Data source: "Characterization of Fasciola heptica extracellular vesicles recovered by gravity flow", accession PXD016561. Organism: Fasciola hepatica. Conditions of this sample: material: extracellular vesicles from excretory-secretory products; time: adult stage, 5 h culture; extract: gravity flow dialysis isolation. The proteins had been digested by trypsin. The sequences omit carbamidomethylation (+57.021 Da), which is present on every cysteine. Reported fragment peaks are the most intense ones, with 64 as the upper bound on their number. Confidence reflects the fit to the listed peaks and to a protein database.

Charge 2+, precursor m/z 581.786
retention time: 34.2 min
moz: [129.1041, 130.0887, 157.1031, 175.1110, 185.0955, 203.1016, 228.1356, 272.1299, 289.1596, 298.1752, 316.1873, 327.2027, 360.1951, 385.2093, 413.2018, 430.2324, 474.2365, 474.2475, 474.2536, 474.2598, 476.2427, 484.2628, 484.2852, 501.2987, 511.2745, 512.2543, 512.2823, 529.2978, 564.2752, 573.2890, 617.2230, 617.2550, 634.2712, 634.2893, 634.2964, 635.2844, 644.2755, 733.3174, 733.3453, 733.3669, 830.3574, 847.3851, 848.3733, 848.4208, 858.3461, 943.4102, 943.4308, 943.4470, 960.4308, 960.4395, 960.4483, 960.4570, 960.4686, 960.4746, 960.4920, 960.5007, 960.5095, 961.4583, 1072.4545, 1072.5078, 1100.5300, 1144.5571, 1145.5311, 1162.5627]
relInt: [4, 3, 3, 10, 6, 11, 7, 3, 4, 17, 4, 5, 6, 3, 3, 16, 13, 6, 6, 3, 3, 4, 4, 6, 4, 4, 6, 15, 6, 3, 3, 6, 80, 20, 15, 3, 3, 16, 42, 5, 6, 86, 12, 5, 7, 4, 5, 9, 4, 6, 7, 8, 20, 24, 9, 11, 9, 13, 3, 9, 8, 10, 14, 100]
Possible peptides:
* TTLNVCNANR | 99%
Mods: only the fixed ones
Molecular formula: C45H79N17O17S
Theoretical neutral mass: 1161.5561 Da
Share of listed intensity explained: 61%
From protein: Tetratricopeptide repeat protein 39A (D915_008719, A0A4E0RXJ5)
Organism: Fasciola hepatica
Precursor neutral mass: 1161.557 Da
Stretches of unproven order: N9-R10
Marked peaks:
a2	175.1110
b2-H2O	185.0955
b2	203.1016
internal LN	228.1356
y2-NH3	272.1299
y2	289.1596
b3-H2O	298.1752
b3	316.1873
internal LNV	327.2027
y3	360.1951
b4-NH3	413.2018
b4	430.2324
y4	474.2365
b5	529.2978
y5-NH3	617.2550
y5	634.2712
y6	733.3453
y7-NH3	830.3574
y7	847.3851
y8-NH3	943.4470
y8	960.4686
parent	1162.5627